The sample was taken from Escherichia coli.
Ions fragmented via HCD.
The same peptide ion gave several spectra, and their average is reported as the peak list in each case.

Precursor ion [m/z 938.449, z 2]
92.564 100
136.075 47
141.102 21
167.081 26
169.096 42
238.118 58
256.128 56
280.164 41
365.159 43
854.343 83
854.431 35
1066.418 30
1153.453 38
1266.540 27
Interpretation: APSLLQLSPDWTSN(+0.98)SCR
Est. probability: 90%
Modifications: deamidation on N14; Formula: C80H126N22O28S; Theoretical neutral mass: 1874.8833 Da; Cleavages seen: 7 of 16; Species: Escherichia coli
Ion assignments:
| m/z | ion |
|---|---|
| 365.159 | y3 +SCR |
| 854.343 | y7 |
| 1066.418 | y9 +PD |
| 1153.453 | y10 +S |
| 1266.540 | y11 +L |
| 169.096 | b2 +AP |
| 256.128 | b3 +S |
| 238.118 | b3-H2O |
| 141.102 | a2 |